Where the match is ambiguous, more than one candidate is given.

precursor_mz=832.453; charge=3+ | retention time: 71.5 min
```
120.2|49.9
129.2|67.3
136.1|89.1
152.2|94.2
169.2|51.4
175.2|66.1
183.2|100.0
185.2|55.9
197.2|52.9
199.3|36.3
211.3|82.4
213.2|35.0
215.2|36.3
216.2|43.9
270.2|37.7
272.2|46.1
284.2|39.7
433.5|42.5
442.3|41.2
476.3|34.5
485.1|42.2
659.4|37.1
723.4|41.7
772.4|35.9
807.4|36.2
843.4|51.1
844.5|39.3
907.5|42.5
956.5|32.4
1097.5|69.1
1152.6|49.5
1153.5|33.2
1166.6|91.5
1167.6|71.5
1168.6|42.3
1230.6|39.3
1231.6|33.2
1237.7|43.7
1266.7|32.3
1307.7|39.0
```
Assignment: LEGRDPNTLVGLPLIALC(cam)QM(ox)LR (probable)
Elemental formula: C108H187N31O32S2
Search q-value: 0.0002
Protein: 7-methyl-GTP pyrophosphatase (yceF, P58626)
Location: 164-185
Neutral mass: 2494.337 Da
Fragment matches: y1 at 175.2, a2 at 215.2, y2-H2O at 270.2, a3 at 272.2, b8++ at 442.3, y5 at 723.4, y14++ at 807.4, y7 at 907.5, b11 at 1152.6, b11 13C at 1153.5, y10 at 1230.6, y10 13C at 1231.6

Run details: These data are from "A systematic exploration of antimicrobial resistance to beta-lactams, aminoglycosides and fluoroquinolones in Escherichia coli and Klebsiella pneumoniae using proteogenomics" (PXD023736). The sample was sourced from Escherichia coli. Overnight Mueller-Hinton II broth cultures pelleted; lysis in deoxycholate buffer with heat and sonication, reduction, alkylation, acetone precipitation, trypsin digestion; nano-LC C18 90-min gradient, Orbitrap Fusion Lumos DDA, HCD with ion trap MS/MS. Sample details: material: cell pellet; medium: Mueller-Hinton II broth; time: overnight culture. Proteins were subjected to digestion with trypsin. Fragment spectra were generated by HCD and measured on Orbitrap Fusion Lumos. Fragments were measured at unit resolution, so match them within 0.5 m/z.